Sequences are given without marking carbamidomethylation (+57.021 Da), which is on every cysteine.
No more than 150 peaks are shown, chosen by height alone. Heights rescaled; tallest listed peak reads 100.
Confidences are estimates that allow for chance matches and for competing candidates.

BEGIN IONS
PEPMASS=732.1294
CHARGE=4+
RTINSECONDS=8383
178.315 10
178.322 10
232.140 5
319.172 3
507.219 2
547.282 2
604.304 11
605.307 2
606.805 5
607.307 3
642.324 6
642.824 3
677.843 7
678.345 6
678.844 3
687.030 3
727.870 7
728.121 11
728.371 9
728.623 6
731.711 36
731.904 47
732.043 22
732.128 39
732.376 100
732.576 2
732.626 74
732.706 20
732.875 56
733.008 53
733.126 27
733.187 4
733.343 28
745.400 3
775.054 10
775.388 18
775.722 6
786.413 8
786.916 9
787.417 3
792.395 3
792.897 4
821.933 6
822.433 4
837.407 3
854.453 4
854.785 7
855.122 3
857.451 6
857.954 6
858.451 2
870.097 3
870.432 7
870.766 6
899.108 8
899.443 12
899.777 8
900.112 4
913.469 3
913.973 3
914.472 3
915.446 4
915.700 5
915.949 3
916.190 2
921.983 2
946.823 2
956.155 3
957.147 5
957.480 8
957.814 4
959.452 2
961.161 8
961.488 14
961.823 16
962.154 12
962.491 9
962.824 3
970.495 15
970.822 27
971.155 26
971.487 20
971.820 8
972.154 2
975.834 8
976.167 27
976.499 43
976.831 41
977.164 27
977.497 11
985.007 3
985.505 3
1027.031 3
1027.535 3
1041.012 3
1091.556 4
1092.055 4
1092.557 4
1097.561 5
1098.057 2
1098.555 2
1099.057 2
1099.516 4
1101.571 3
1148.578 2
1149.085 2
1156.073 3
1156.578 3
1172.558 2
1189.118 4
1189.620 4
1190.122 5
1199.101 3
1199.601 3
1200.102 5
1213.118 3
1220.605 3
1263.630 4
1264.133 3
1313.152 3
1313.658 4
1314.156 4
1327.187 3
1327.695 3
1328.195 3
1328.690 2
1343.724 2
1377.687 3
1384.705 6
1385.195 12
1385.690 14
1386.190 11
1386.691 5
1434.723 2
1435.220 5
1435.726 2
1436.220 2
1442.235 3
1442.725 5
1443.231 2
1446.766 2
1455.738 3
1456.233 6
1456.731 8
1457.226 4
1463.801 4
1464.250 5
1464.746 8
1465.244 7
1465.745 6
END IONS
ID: RMPTLEELNQAAPDTPVFVLHLYDR, 75% or RMPTIEELNQAAPDTPVFVLHLYDR, 25%
Observed mass: 2924.488 Da
Fragment annotation for the leading candidate:
mz,ion
732.376,precursor++++ M+1
732.626,precursor++++ M+2
732.875,precursor++++ M+3
976.499,precursor+++ M+2
976.831,precursor+++ M+3
732.128,precursor++++
976.167,precursor+++ M+1
1385.690,y24++ M+1
1385.195,y24++
728.121,precursor-NH3++++ M+1
1386.190,y24++ M+2
728.371,b6+
786.916,y13++ M+1
975.834,precursor+++
786.413,y13++
727.870,precursor-NH3++++
677.843,b12++
821.933,y14++
857.451,y15++
642.324,b11++
678.345,b12++ M+1
857.954,y15++ M+1
1384.705,c24++
1386.691,y24++ M+3
1190.122,c21++ M+2
606.805,b10++
1189.118,c21++
822.433,y14++ M+1
1092.055,z19++ M+1
1092.557,z19++ M+2
1189.620,c21++ M+1
792.897,c14++ M+1
1091.556,z19++
745.400,c6+
1027.031,z18++
787.417,y13++ M+2
1156.578,z20++ M+1
792.395,c14++
1101.571,c9+
913.469,z16++
1027.535,z18++ M+1
1327.695,c23++ M+1
914.472,z16++ M+2
642.824,b11++ M+1
678.844,b12++ M+2
913.973,z16++ M+1
1156.073,z20++
1327.187,c23++
607.307,b10++ M+1
1328.195,c23++ M+2
1343.724,z11+
1328.690,c23++ M+3
858.451,y15++ M+2
Further peaks fit a co-eluting peptide: EIVNKIEESLSHCLAIDEIEGEVSGR (4+, m/z 732.37): y2+ 232.140, y3+ 319.172, y5+ 547.282, y6+ 604.304, y7+ 733.343

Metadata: Sample details: organism: Homo sapiens; method: Orbitrap Fusion Lumos, trypsin digest, EThcD. The digesting enzyme was trypsin. The method of fragmentation was EThcD.